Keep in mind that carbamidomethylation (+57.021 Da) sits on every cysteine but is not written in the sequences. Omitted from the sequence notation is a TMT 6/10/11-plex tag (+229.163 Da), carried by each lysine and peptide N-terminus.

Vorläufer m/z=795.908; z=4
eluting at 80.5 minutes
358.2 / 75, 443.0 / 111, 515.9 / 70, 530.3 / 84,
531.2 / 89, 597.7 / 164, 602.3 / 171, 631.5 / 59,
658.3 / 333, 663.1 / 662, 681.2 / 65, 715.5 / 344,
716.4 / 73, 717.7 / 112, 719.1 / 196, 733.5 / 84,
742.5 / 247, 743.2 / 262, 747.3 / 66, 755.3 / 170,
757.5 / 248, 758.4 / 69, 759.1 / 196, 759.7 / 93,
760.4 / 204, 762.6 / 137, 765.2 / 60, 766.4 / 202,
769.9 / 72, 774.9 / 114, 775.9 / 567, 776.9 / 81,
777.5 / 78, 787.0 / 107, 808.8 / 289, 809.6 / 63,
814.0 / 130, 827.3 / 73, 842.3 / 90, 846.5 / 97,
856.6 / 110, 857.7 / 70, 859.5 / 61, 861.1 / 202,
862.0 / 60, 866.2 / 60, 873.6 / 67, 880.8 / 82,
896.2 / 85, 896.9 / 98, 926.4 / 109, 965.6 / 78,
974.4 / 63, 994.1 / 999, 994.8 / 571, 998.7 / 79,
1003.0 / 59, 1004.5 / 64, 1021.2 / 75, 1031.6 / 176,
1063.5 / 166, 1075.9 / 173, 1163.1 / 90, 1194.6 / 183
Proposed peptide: VSDAISTQYPVVDHEFDAVVVGAGGAGLR, carrying a sodium ion in place of a proton (+21.982 Da) at an undetermined site - 0.40
Assigned peaks: y6 at 530.3, b3 at 531.2, b4 at 602.3, y8 at 658.3, y20³⁺ at 663.1, b5 at 715.5, b5+i at 716.4, y9 at 757.5, y9+i at 758.4, y17²⁺ at 846.5, y10 at 856.6, y10+i at 857.7, b14-H2O²⁺ at 873.6, y18²⁺ at 896.2, y20²⁺ at 994.1, b8 at 1031.6, y21²⁺ at 1075.9, b19²⁺ at 1163.1, b9 at 1194.6

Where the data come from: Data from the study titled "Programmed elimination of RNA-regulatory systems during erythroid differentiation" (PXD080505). The study's record names Homo sapiens and Mus musculus. The study asks how the CTLH (GID) ubiquitin ligase complex, directed by YPEL5, eliminates RNA-regulatory proteins during late erythropoiesis. These runs are the 12 basic reversed-phase fractions of one TMT-multiplexed proteomics experiment on sorted blood reticulocytes, apparently comparing mice deficient in UBE2H or MAEA (CTLH pathway components) with controls. The sample: material: sorted blood reticulocytes; method: TMT multiplexed, SPS-MS3 with FAIMS; fraction: BPRP fraction 02. Proteins were subjected to digestion with trypsin. Fragmentation method: CID. Fragment tolerance: 0.5 m/z.